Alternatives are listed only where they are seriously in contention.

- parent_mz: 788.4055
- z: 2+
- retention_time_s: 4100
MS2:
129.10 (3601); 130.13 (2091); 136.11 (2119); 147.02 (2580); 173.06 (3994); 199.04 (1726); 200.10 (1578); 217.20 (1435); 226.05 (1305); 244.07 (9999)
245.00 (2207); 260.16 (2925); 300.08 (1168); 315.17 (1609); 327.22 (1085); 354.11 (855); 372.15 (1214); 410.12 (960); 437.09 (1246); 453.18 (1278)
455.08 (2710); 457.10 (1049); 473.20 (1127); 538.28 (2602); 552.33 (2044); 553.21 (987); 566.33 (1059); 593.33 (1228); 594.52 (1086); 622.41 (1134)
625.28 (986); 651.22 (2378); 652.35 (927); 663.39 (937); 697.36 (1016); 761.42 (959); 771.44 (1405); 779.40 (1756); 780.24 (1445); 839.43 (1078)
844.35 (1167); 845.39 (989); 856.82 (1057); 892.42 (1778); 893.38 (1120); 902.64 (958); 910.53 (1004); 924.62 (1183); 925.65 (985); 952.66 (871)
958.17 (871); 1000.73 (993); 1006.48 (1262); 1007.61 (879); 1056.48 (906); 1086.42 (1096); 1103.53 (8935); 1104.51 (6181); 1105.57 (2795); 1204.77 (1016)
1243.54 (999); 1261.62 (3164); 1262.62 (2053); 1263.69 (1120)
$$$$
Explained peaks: 129.10: y1-H2O, 136.11: immonium Y, 147.02: y1, 173.06: b2, 226.05: b3-H2O, 244.07: b3, 260.16: y2, 315.17: b4, 354.11: b5-H2O, 372.15: b5, 455.08: b6-H2O, 473.20: b6, 538.28: y4, 552.33: y9^2 or b7-H2O, 651.22: y5, 652.35: y5 M+1, 761.42: y6-H2O, 892.42: y7, 893.38: y7 M+1, 1006.48: y8, 1007.61: y8 M+1, 1103.53: y9, 1104.51: y9 M+1, 1204.77: y10, 1261.62: y11, 1262.62: y11 M+1
Candidate peptides:
1) DGAAGTPNLQLYDLK (confidence 0.99)
Chemical formula: C69H110N18O24
Precursor error: +1.5 ppm
Bonds covered: 11 of 14
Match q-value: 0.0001
Protein: Eukaryotic translation initiation factor 2A (eif2a.L, A0A1L8GAF3)
Residues: 101-115
Taxon: Xenopus laevis
Stretches of unproven order: D1-G2, L9-Q10, Y12-D13

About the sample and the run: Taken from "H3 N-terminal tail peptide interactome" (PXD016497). The origin of the sample is Xenopus laevis. The digesting enzyme was trypsin. Data were collected with HCD fragmentation on Orbitrap Fusion. Fragment masses are of low resolution, good to about 0.5 m/z.